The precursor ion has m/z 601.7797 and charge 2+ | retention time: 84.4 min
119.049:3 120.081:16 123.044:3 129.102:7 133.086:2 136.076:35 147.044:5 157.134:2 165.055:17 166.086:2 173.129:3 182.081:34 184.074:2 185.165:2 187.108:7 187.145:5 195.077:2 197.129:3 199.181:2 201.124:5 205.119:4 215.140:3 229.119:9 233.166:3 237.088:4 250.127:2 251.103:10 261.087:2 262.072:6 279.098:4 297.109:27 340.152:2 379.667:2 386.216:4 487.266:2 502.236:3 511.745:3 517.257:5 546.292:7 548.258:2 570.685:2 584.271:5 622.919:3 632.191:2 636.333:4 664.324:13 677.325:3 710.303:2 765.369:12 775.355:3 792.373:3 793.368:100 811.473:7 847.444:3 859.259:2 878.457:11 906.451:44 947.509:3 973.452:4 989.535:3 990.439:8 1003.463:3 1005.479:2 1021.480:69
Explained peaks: immonium F = 120.081, immonium Y = 136.076, y1 = 182.081, int. ID-CO = 201.124, int. ID = 229.119, b4-H2O++ = 250.127, y2-H2O = 279.098, y2 = 297.109, b3 = 386.216, b8-H2O++ = 502.236, b4 = 517.257, a5 = 636.333, b5 = 664.324, a6 = 765.369, b6-H2O = 775.355, b6 = 793.368, a7 = 878.457, b7 = 906.451, y7 = 973.452, b8-H2O = 1003.463, b8 = 1021.480
Shortlist:
1) TQRMFEIDY, 99%
Modifications: none | Formula: C53H79N13O17S | Calculated mass: 1201.5438 Da | Precursor error: +0.9 ppm | Source protein: Beta-galactosidase (GLB1, P16278) | Residues: 28-36

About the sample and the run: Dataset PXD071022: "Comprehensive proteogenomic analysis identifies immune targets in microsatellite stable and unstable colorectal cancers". Taxonomy: Homo sapiens. Experimental condition: material: primary tumor tissue (colon); clinical group: colorectal adenocarcinoma; extract: HLA class I peptides (W6/32 immunoprecipitation). Note that the peptides were measured with no protease digestion. Measurements were performed with Orbitrap Ascend as the instrument.